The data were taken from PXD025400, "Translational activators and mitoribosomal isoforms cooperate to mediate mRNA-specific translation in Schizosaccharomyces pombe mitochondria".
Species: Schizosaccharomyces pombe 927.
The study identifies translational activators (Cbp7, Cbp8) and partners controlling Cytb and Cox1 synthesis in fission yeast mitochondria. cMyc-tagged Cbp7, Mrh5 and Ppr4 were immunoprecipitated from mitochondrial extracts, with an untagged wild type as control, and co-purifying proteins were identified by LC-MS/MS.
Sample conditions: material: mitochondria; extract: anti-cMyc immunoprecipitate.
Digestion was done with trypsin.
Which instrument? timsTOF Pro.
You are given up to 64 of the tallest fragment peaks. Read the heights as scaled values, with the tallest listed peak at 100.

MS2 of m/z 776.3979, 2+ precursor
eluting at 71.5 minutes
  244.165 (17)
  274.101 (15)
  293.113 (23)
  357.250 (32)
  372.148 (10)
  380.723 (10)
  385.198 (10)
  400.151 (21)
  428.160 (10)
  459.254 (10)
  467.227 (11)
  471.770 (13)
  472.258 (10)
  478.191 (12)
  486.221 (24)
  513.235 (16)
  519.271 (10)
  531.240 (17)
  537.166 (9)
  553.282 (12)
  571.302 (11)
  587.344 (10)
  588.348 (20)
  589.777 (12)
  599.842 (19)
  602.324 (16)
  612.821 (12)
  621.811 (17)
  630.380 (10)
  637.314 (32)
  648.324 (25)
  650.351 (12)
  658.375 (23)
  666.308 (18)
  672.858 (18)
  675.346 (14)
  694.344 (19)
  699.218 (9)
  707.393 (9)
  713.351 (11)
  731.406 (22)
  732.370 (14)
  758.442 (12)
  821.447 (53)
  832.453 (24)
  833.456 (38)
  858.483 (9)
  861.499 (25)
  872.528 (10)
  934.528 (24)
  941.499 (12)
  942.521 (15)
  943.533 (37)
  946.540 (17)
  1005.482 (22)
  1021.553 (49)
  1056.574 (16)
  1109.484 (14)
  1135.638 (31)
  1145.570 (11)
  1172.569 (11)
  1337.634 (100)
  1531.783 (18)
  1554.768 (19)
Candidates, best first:
1) SGSGELSIYATELPK: 99%
Formula: C68H110N16O25 | Mass error: -1.0 ppm | Bonds covered: 7 of 14 | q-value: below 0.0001 | Protein: Lysine--tRNA ligase, mitochondrial (msk1, O74858) | Protein positions: 153-167 | Organism: Schizosaccharomyces pombe
Fragment assignments:
  244.165 (17) <y2+>
  274.101 (15) <int SGE>
  293.113 (23) <n/a>
  357.250 (32) <y3+>
  372.148 (10) <n/a>
  380.723 (10) <n/a>
  385.198 (10) <n/a>
  400.151 (21) <b5-H2O+>
  428.160 (10) <n/a>
  459.254 (10) <y8-NH3++>
  467.227 (11) <n/a>
  471.770 (13) <n/a>
  472.258 (10) <n/a>
  478.191 (12) <n/a>
  486.221 (24) <n/a>
  513.235 (16) <b6-H2O+>
  519.271 (10) <n/a>
  531.240 (17) <b6+>
  537.166 (9) <n/a>
  553.282 (12) <n/a>
  571.302 (11) <n/a>
  587.344 (10) <y5+>
  588.348 (20) <n/a>
  589.777 (12) <n/a>
  599.842 (19) <n/a>
  602.324 (16) <n/a>
  612.821 (12) <n/a>
  621.811 (17) <n/a>
  630.380 (10) <n/a>
  637.314 (32) <n/a>
  648.324 (25) <n/a>
  650.351 (12) <n/a>
  658.375 (23) <y6+>
  666.308 (18) <n/a>
  672.858 (18) <n/a>
  675.346 (14) <n/a>
  694.344 (19) <n/a>
  699.218 (9) <n/a>
  707.393 (9) <n/a>
  713.351 (11) <b8-H2O+>
  731.406 (22) <n/a>
  732.370 (14) <n/a>
  758.442 (12) <n/a>
  821.447 (53) <y7+>
  832.453 (24) <n/a>
  833.456 (38) <n/a>
  858.483 (9) <n/a>
  861.499 (25) <n/a>
  872.528 (10) <n/a>
  934.528 (24) <y8+>
  941.499 (12) <n/a>
  942.521 (15) <n/a>
  943.533 (37) <n/a>
  946.540 (17) <n/a>
  1005.482 (22) <n/a>
  1021.553 (49) <y9+>
  1056.574 (16) <n/a>
  1109.484 (14) <n/a>
  1135.638 (31) <n/a>
  1145.570 (11) <n/a>
  1172.569 (11) <n/a>
  1337.634 (100) <n/a>
  1531.783 (18) <n/a>
  1554.768 (19) <n/a>